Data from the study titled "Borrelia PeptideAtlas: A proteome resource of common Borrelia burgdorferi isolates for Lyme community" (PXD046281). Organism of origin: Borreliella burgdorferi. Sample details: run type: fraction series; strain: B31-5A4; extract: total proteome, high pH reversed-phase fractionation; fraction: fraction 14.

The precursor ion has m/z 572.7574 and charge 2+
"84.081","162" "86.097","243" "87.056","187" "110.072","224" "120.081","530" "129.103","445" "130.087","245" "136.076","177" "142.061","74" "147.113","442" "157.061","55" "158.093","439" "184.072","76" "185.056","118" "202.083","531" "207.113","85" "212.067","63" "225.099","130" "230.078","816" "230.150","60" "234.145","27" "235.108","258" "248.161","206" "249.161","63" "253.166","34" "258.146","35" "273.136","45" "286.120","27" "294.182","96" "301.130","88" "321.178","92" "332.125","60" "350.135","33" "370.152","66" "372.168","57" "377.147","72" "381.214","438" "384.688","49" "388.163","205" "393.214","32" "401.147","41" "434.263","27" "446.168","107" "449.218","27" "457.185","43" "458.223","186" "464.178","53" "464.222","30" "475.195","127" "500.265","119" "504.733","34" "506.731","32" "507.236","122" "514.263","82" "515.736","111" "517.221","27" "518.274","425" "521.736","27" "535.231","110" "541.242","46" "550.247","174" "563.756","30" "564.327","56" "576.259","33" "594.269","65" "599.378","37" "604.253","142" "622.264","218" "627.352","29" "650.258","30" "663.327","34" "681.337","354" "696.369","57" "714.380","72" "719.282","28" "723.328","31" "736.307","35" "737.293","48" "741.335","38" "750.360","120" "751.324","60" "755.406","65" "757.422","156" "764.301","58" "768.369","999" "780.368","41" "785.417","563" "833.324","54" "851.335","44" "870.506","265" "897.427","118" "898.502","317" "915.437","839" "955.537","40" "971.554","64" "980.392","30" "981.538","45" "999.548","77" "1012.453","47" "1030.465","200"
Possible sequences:
- NN[+0.9840]FS[+79.9663]INLNK 80%
- N[+0.9840]NFS[+79.9663]INLNK 15%
The fragments leave the site open.
Neutral mass: 1143.500 Da
Peak identities, taking the likeliest candidate: 768.369 = y6; 915.437 = y7; 230.078 = b2; 202.083 = a2; 120.081 = imm. F; 129.103 = y1-H2O; 147.113 = y1; 130.087 = y1-NH3; 86.097 = imm. L/I; 1030.465 = y8; 87.056 = a1; 458.223 = y7++; 84.081 = imm. K-NH3; 750.360 = y6-H2O; 897.427 = y7-H2O; 515.736 = y8++; 446.168 = b4-H3PO4; 377.147 = b3; 212.067 = b2-H2O; 384.688 = y6++; 1012.453 = y8-H2O; 506.731 = y8-H2O++; 563.756 = prec-H2O++; 980.392 = b8-H2O; 449.218 = y7-H2O++